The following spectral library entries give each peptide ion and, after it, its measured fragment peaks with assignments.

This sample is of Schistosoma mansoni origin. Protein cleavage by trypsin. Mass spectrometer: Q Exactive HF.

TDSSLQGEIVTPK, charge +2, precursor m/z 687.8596
99.743,56
101.071,75 (Imm-Q)
110.071,112
112.599,60
122.267,55
129.102,363 (y1-H2O)
130.086,86 (y1-NH3)
131.376,63
136.075,143
147.112,130 (y1)
171.076,437
175.118,177
186.087,78 (internal QG)
187.107,82
189.087,192 (a2)
189.759,61
199.180,360
200.175,28
201.123,117 (internal SL)
217.081,623 (b2)
220.763,59
227.175,478
228.134,173
238.231,64
244.165,581 (y2)
251.042,81
285.143,68
286.104,109 (b3-H2O)
327.130,87
329.184,108 (internal SLQ)
345.140,157
345.213,201 (y3)
347.710,78
355.125,152
373.135,139 (b4-H2O)
401.536,236
401.579,235
401.605,138
401.631,102
428.287,437
458.224,96
474.282,221
557.365,106 (y5)
717.363,137
725.312,114
729.389,195
743.427,999 (y7)
772.437,157
776.516,131
854.462,235 (y8-NH3)
871.490,645 (y8)
921.399,151
1071.599,254 (y10)
1097.742,163
Est. probability: 99%

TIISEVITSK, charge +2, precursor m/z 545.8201
80.279,39
84.045,31 (Imm-E-H2O)
84.081,50 (Imm-K-NH3)
86.097,687 (Imm-L/I)
101.071,72
102.055,49 (Imm-E)
110.071,27
120.081,93
129.102,45 (y1-H2O)
130.086,20 (y1-NH3)
136.075,54
142.122,28
147.113,48 (y1)
155.081,17
169.133,17
173.091,91
175.119,119
183.149,67
185.165,55 (internal VI-CO)
187.144,999 (a2)
197.128,28 (b2-H2O)
199.180,52
201.086,117
201.123,45 (internal IS)
213.159,42 (internal VI)
215.139,269 (b2)
217.081,30 (internal SE)
233.164,30
234.144,59 (y2)
255.145,44
272.171,49
285.227,43
312.154,44 (internal ISE-H2O)
315.164,33
316.149,84 (internal SEV)
330.165,42 (internal ISE)
335.191,151 (y3)
392.917,28
401.239,51 (internal VITS)
421.279,45
429.233,99 (internal ISEV)
448.275,107 (y4)
499.296,81
512.270,20
605.324,62
628.341,55
629.340,114
638.287,22
676.385,60 (y6)
716.370,20
745.407,23 (y7-H2O)
763.418,377 (y7)
768.387,164
775.408,66
776.409,227
829.453,26
858.489,20 (y8-H2O)
865.417,85
876.501,501 (y8)
881.468,77
889.494,189
952.324,17
978.518,22
1026.574,20
Est. probability: 99%